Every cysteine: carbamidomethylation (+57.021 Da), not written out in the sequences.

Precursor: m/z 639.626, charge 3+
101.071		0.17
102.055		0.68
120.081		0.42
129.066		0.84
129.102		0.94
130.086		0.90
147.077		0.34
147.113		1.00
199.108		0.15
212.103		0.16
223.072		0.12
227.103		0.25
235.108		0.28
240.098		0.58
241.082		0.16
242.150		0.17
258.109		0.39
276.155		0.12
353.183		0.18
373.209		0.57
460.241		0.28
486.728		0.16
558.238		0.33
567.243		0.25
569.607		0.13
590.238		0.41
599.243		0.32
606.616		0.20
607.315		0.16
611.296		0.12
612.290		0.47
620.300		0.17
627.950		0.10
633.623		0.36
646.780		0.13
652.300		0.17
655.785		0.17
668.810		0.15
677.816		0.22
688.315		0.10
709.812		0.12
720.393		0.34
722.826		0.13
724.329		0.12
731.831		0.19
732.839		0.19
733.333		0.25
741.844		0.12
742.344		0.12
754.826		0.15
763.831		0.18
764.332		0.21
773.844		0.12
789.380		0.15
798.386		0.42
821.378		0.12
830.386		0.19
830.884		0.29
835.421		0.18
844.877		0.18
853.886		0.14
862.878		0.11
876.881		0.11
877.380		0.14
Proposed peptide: EQLQDM(ox)GLIDLFSPEK and a calcium ion in place of two protons (+37.947 Da), position not fixed by the fragments
Assignment confidence: 0.90
From protein: Antithrombin-III (Serpinc1, P32261)
Taxon: Mus musculus
Interpreted peaks: 101.071 immonium Q | 102.055 a1 | 120.081 immonium F | 129.102 y1-H2O | 130.086 y1-NH3 | 147.113 y1 | 199.108 int PE-CO | 227.103 int PE | 235.108 int FS | 240.098 b2-H2O | 241.082 b2-NH3 | 242.150 int QL | 258.109 b2 | 276.155 y2 | 353.183 b3-H2O | 373.209 y3 | 460.241 y4 | 607.315 y5 | 633.623 precursor-H2O+++ | 677.816 y12-CH4SO++ | 709.812 y12++ | 720.393 y6 | 741.844 y13-CH4SO++ | 742.344 y13-CH4SO++ isotope | 773.844 y13++ | 798.386 y14-CH4SO++ | 821.378 y14-H2O++ | 830.386 y14++ | 830.884 y14++ isotope | 835.421 y7

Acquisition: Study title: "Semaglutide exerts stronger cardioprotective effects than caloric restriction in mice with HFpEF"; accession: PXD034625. Species: Mus musculus. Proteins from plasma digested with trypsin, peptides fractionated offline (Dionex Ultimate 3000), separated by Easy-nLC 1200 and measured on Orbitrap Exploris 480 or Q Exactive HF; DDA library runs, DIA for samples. The digesting enzyme was trypsin. Fragmentation was done with HCD.